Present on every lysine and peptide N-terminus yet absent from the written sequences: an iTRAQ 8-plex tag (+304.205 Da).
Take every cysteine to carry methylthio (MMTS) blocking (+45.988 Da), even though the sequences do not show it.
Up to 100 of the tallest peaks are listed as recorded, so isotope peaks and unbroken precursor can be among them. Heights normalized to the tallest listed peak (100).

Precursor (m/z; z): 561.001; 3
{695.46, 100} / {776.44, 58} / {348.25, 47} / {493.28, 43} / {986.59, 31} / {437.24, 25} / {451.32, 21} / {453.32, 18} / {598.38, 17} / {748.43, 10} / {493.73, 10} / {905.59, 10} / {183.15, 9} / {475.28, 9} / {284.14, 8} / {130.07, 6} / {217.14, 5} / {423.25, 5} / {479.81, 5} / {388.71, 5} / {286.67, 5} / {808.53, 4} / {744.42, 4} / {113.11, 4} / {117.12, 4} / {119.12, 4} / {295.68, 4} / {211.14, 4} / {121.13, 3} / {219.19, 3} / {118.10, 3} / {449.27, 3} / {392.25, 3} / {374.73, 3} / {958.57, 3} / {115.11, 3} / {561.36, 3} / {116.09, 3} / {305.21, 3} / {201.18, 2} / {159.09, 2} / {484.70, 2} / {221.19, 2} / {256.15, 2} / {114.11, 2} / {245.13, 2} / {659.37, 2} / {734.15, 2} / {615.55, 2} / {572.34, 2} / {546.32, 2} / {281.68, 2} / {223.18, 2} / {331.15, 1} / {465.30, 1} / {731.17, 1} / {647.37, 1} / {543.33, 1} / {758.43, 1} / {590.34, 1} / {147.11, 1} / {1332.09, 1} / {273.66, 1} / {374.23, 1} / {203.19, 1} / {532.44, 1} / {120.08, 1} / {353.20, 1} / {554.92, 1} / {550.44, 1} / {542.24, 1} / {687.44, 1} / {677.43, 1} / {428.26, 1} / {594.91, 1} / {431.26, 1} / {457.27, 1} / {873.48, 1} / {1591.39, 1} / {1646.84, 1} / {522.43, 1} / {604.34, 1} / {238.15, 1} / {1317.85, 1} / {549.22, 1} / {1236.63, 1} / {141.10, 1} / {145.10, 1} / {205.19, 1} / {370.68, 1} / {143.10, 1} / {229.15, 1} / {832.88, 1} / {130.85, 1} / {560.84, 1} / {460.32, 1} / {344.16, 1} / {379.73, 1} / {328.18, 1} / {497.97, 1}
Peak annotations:
451.32,y1
598.38,y2
695.46,y3
348.25,y3++
808.53,y4
905.59,y5
453.32,y5++
392.25,b1
493.28,b2
295.68,b3++
776.44,b4
388.71,b4++
437.24,b5++
986.59,b6
493.73,b6++
475.28,b2-H2O
484.70,b6-H2O++
748.43,a4
159.09,Imm-W
Peptide call: STPWPLPFK (secure)
Calculated monoisotopic mass: 1679.9860 Da
Cleavages seen: 8 of 8
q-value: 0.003
Source protein: 30S ribosomal protein S31, mitochondrial (Os09g0528100_1, A0A438I9P0)
Protein positions: 78-86
Order taken from the database: none

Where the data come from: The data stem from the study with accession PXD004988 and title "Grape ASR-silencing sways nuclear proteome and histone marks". In terms of species, the sample is from Vitis vinifera. Sample conditions: strain: 41B embryogenic cell line; material: nuclei of embryogenic suspension cells; medium: half-strength MS medium with glycerol, maltose and naphthoxyacetic acid; extract: NaCl fraction (nucleosolic proteins); itraq mix: wild type (4 channels) and VvMSA-RNAi (4 channels). Digestion enzyme: trypsin. Tandem mass spectra were obtained on LTQ Orbitrap Velos. Fragment m/z values are accurate only to about 0.5.